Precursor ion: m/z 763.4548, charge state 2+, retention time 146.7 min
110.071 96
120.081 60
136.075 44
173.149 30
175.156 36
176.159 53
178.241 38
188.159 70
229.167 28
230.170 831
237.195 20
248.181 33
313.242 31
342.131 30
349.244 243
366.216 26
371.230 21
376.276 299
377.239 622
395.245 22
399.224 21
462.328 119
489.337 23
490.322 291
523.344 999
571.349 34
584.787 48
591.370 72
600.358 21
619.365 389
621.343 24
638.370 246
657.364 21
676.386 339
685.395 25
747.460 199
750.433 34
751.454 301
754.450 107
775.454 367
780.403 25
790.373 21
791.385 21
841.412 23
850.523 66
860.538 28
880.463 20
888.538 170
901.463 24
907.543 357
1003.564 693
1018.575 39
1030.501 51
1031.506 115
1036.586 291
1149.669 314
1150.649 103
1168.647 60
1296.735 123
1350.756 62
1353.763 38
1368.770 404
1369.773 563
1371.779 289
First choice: (+229.16)-FIEGVLDFK(+229.16), 99%
Molecular formula: C68[13C]8H118N12[15N]2O18; Calculated mass: 1524.8958 Da; Error: -0.5 ppm; Share of listed intensity explained: 73%; Bonds covered: 8 of 8; Source protein: Choline/carnitine acyltransferase domain-containing protein (CRAT, A0ABI7XV32); Precursor neutral mass: 1524.895 Da
Interpreted peaks: imm. F 120.081 | intact tag 230.170 | a1 349.244 | y1 376.276 | b1 377.239 | int. IEGV 399.224 | a2 462.328 | b2 490.322 | y2 523.344 | a3 591.370 | b3 619.365 | y3-NH3 621.343 | y3 638.370 | b4 676.386 | a5 747.460 | y4 751.454 | p-H2O 2+ 754.450 | b5 775.454 | y5 850.523 | a6 860.538 | b6 888.538 | y6 907.543 | b7 1003.564 | y7-H2O 1018.575 | y7 1036.586 | y8 1149.669

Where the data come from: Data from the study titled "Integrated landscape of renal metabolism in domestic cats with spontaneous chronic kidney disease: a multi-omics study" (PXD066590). Taxon: Felis catus. Sample conditions: material: kidney medulla. Cleavage enzyme: trypsin. Acquisition instrument: Orbitrap Fusion Lumos.